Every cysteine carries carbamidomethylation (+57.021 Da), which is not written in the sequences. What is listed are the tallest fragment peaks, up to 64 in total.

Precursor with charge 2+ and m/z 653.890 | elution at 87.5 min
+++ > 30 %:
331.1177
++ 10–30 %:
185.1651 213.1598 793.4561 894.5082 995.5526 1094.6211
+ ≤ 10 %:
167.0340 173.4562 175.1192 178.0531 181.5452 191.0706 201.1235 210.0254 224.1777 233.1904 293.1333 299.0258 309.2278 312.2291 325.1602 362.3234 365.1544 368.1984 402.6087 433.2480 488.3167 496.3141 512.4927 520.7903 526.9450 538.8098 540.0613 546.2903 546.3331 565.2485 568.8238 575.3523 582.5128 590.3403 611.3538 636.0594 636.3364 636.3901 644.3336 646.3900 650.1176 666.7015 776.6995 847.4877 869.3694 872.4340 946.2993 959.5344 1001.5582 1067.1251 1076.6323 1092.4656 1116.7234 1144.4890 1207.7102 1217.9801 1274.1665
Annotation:
  175.1192 y1
  488.3167 y4
  575.3523 y5
  646.3900 y6
  793.4561 y7
  894.5082 y8
  995.5526 y9
  1094.6211 y10
  1207.7102 y11
  213.1598 b2
  312.2291 b3
  538.8098 y10-H2O 2+
  496.3141 b5-H2O
  185.1651 a2
Peptide call: VLVTTFASLISR (prob. 99%)
Modifications: none | Elemental formula: C60H103N15O17 | Calculated mass: 1305.7656 Da | Share of listed intensity explained: 38% | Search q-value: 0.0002 | Protein: Ribonuclease J (rnj, A0A916NUC2) | Location: 224-235 | Species: Dehalococcoides mccartyi | Order not shown by the fragments: L9-S11

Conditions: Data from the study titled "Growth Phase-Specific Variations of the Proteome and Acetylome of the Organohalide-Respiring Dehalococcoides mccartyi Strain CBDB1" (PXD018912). The biological source of the sample is Dehalococcoides mccartyi CBDB1. Sample conditions: strain: CBDB1; material: cells; medium: carbonate-buffered synthetic medium with acetate, hydrogen and 1,2,3-trichlorobenzene. Digestion enzyme: trypsin.